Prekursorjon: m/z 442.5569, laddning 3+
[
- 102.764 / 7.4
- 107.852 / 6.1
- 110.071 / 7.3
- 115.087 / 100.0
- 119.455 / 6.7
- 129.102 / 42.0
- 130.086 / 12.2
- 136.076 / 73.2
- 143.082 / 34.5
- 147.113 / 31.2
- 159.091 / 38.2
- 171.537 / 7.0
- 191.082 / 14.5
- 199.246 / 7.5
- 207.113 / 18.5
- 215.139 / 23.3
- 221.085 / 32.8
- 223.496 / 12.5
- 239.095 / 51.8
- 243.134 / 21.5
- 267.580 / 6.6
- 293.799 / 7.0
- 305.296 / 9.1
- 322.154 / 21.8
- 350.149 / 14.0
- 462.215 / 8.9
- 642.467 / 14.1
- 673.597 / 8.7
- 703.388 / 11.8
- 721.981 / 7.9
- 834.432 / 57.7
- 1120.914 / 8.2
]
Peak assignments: a2 at 115.087; immonium Y at 136.076; y7 at 834.432; y1-H2O at 129.102; immonium W at 159.091; b2 at 143.082; y1 at 147.113; internal-YW-CO at 322.154; internal-YW at 350.149; y1-NH3 at 130.086; y6 at 703.388; y4 at 462.215
Rank 1: AAYWMIKDAEK [0.99]
Formula: C61H92N14O17S; Theoretical neutral mass: 1324.6486 Da; Mass error: +0.2 ppm; Backbone bonds with an ion: 5 of 10; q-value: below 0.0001; Protein match: Cysteine synthase (cysM2, A0A060HED8); Protein's organism: Nitrososphaera viennensis; Observed mass: 1324.649 Da; Stretches of unproven order: Y3-W4, I6-K7, D8-E10

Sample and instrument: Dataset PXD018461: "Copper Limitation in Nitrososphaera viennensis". The sample was taken from Nitrososphaera viennensis EN76. Recorded for this sample: strain: EN76; material: cells; treatment: copper limitation (TETA chelator); time: 13 days; extract: TRIzol protein extract. Enzyme used for proteolysis: trypsin. What were the spectra measured on? Q Exactive Plus. Peaks come from MaxQuant's processed lists, in which most multiply charged fragments are given as 1+.